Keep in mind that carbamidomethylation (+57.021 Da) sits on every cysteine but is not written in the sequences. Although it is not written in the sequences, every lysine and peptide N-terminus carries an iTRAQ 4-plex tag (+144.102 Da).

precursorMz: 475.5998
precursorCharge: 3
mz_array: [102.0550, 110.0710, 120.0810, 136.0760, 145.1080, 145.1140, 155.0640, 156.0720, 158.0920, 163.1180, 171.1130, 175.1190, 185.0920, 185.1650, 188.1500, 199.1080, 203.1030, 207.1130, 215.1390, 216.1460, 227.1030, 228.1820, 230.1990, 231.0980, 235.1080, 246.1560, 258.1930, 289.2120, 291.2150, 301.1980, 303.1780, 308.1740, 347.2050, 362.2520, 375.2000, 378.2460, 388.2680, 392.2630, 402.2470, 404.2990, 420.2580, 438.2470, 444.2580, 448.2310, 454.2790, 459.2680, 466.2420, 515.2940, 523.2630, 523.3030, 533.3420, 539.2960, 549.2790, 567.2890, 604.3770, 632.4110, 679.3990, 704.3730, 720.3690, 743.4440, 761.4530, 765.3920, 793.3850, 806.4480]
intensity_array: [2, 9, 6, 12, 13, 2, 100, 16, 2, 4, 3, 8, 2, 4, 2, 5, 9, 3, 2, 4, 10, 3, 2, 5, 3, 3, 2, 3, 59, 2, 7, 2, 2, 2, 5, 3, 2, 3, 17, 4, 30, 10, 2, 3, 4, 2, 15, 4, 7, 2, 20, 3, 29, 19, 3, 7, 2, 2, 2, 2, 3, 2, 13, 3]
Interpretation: ASYTPEVIEK
Probability correct: 0.99
Modified residues: only the fixed ones | Calculated mass: 1423.7802 Da | Precursor error: -1.9 ppm | Bonds covered: 9 of 9 | Protein match: Ciliary microtubule inner protein 4 (Cimip4, Q9D9J2) | Position in protein: 211-220 | Taxon: Mus musculus | Neutral mass: 1423.778 Da | Residues whose order the peaks leave open: none
Peak labels: 291.22 -> y1 +K; 420.26 -> y2 +E; 533.34 -> y3 +I; 632.41 -> y4 +V; 761.45 -> y5 +E; 216.15 -> b1 +A; 303.18 -> b2 +S; 466.24 -> b3 +Y; 567.29 -> b4 +T; 793.39 -> b6 +PE; 402.25 -> y2-18; 743.44 -> y5-18; 448.23 -> b3-18; 549.28 -> b4-18; 188.15 -> a1; 438.25 -> a3; 539.30 -> a4; 765.39 -> a6; 171.11 -> TP-28 internal; 199.11 -> TP internal; 227.10 -> PE internal; 102.06 -> E immonium; 136.08 -> Y immonium; 145.11 -> intact tag

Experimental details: The sample derives from Mus musculus. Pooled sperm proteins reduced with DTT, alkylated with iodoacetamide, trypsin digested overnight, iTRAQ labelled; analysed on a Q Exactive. Conditions of this sample: material: sperm; itraq mix: Cmtm4 knockout and wild type. Digestion: trypsin. Note that the instrument was Q Exactive.